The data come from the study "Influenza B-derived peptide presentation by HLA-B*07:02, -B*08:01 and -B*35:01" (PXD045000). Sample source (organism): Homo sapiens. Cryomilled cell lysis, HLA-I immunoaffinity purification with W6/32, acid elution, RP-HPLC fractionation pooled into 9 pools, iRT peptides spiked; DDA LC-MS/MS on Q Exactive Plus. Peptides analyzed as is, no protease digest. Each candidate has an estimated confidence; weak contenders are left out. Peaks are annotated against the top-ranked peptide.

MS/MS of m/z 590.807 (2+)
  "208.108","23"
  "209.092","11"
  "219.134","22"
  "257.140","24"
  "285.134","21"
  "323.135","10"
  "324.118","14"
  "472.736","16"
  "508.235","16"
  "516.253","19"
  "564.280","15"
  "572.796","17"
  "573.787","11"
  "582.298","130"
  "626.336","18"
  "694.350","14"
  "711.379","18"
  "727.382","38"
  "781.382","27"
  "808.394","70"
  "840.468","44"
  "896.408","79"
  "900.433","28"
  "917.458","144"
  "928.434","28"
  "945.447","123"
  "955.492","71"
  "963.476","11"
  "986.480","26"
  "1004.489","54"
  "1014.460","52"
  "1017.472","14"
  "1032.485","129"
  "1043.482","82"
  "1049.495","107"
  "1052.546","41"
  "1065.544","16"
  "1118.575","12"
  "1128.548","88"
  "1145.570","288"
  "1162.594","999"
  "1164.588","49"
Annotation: 219.134 [y2 +SL]; 626.336 [y5 +RNH]; 727.382 [y6 +T]; 840.468 [y7 +L]; 955.492 [y8 +D]; 1052.546 [y9 +P]; 711.379 [b6]; 208.108 [b2-H2O]; 209.092 [b2-NH3]; 323.135 [b3-H2O]; 324.118 [b3-NH3]; 694.350 [b6-NH3]; 808.394 [b7-NH3]; 945.447 [b8-NH3]; 472.736 [b8-H2O^2]; 1032.485 [b9-NH3]; 516.253 [b9-H2O^2]; 582.298 [precursor-NH3^2]
Assignment: QPDLTRNHSL (prob. 0.99)
Modifications: none
Intensity explained: 27%
Source protein: E3 ubiquitin-protein ligase HECW2 (HECW2, Q9P2P5)
Protein positions: 1102-1111
Taxon: Homo sapiens
Order not shown by the fragments: N7-H8, S9-L10